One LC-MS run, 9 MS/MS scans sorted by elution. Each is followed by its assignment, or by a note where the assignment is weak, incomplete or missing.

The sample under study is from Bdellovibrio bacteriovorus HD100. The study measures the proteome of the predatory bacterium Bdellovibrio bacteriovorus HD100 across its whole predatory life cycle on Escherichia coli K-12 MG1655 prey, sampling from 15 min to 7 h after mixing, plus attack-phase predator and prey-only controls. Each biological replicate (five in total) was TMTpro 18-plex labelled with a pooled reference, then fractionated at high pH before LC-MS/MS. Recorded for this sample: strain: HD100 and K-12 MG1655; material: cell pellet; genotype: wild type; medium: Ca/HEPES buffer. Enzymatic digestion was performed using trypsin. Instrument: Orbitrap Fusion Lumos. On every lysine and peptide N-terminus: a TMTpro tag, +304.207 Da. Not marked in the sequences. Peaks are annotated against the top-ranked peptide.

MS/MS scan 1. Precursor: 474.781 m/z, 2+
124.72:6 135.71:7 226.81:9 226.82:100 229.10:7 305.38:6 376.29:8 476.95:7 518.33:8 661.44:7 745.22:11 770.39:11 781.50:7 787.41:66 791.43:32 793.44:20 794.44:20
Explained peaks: no assignments
First choice: no peptide assigned

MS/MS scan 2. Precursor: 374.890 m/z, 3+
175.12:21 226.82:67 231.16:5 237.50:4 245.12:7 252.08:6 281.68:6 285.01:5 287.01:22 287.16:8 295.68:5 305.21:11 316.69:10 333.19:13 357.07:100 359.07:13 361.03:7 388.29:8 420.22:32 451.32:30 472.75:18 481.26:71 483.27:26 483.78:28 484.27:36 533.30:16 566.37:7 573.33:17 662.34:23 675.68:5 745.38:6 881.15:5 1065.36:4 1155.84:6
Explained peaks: 175.12 [y1], 333.19 [y3], 420.22 [y4], 533.30 [y5], 662.34 [y6], 231.16 [b1++], 295.68 [b2++], 245.12 [y2-NH3], 573.33 [b2-NH3], 305.21 [whole tag]
First choice: RELSASR
Estimated confidence: 95%
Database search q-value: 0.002
Protein: ABC-type multidrug transporter with fused ATPase and permease domains (Bd2543, Q6MK68)
Residues whose order the peaks leave open: A5-S6

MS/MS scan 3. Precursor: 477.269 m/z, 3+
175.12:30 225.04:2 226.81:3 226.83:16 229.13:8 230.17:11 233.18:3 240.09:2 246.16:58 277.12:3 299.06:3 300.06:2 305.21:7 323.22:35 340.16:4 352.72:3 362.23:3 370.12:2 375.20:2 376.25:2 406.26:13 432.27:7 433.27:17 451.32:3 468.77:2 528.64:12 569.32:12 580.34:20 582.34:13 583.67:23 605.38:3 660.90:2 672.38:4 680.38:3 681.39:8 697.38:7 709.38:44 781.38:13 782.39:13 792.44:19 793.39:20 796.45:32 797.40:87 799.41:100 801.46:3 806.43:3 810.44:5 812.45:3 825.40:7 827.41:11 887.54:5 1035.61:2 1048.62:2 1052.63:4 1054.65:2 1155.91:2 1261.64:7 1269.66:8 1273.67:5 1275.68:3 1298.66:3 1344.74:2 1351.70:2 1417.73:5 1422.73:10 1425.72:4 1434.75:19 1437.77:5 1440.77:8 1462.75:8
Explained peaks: no assignments
First choice: no peptide assigned

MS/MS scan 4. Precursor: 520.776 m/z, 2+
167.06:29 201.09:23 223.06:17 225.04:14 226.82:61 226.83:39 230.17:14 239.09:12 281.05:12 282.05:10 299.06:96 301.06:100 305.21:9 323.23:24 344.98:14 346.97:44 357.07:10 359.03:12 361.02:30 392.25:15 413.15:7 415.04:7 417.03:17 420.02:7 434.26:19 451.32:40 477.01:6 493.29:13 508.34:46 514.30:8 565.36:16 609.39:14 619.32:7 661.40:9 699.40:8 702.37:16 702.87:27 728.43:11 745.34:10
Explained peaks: no assignments
First choice: no peptide assigned

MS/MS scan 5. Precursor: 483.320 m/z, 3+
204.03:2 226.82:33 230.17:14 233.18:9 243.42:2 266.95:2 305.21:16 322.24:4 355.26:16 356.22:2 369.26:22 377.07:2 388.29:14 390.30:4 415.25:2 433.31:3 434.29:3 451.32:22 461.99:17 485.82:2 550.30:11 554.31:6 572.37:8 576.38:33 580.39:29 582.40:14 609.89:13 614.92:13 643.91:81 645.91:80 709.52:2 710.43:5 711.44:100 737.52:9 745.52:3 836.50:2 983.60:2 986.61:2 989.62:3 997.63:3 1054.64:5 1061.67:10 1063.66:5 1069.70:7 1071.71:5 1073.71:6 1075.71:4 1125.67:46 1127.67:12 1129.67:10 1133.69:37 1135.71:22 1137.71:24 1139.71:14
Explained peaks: no assignments
First choice: none found

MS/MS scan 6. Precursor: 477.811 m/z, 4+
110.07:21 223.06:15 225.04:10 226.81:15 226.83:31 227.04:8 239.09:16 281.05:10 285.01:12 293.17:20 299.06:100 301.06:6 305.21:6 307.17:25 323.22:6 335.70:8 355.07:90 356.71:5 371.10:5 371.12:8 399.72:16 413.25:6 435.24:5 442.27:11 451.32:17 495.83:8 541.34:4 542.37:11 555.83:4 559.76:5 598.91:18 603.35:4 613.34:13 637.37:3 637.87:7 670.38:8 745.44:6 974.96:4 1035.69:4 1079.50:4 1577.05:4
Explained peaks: 451.32 [y1], 542.37 [y4++], 598.91 [y5++], 613.34 [b3], 307.17 [b3++], 356.71 [b4++], 413.25 [b5++], 110.07 [immonium H], 305.21 [whole tag]
First choice: GNHVLTVKK
Estimated confidence: 70%

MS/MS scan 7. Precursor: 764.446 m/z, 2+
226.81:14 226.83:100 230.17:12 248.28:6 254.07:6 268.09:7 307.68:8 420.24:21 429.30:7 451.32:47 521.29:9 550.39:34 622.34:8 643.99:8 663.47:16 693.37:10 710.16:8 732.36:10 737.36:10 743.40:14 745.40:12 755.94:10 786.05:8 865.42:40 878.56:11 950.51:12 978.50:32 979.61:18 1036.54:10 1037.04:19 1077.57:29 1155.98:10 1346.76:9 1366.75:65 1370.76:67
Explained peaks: no assignments
First choice: none found

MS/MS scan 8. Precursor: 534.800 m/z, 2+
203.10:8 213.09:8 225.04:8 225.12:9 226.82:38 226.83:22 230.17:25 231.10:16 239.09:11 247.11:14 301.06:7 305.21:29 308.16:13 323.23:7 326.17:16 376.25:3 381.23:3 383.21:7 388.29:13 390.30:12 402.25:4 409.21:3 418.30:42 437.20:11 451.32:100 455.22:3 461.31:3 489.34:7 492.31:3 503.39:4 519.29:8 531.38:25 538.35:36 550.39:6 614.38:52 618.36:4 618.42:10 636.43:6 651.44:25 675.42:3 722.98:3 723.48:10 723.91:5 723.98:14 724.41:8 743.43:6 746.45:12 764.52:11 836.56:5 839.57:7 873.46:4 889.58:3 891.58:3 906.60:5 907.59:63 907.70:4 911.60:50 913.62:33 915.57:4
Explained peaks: no assignments
First choice: unknown

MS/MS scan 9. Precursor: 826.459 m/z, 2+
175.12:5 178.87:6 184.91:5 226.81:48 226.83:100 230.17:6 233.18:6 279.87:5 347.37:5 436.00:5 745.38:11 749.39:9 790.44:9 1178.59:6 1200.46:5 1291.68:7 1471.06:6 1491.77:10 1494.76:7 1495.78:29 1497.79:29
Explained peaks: no assignments
First choice: unassigned